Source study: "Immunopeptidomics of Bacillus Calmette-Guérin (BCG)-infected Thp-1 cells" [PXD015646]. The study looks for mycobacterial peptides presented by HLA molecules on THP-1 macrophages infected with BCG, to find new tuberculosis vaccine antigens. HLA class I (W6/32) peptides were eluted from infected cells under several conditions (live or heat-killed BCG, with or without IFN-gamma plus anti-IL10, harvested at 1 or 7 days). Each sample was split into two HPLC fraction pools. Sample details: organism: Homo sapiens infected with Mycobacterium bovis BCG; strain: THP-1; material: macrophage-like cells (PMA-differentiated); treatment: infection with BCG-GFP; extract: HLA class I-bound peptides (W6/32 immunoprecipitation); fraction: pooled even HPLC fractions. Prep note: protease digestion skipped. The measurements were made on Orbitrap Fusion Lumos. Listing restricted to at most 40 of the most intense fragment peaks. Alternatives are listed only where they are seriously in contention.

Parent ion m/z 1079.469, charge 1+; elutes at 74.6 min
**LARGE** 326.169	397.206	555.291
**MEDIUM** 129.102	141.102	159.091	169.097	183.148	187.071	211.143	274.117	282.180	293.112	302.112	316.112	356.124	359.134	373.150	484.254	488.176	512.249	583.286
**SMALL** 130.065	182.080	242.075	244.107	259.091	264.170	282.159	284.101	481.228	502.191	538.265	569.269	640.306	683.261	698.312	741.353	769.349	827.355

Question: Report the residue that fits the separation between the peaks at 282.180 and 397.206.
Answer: The peaks are 115.026 apart, matching aspartate (D) with residue mass 115.027.

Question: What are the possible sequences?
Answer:
1) APIDWGEEY [0.99]

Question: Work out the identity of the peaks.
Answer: 141.102 a2 | 159.091 Imm-W | 169.097 b2 | 182.080 y1 | 282.180 b3 | 293.112 y2-18 | 316.112 internal-GEE | 326.169 internal-PID | 359.134 internal-DWG | 373.150 internal-WGE | 397.206 b4 | 488.176 internal-DWGE | 502.191 internal-WGEE | 512.249 internal-PIDW | 555.291 a5 | 569.269 internal-PIDWG | 583.286 b5 | 640.306 b6 | 683.261 y5 | 698.312 internal-PIDWGE | 741.353 a7 | 769.349 b7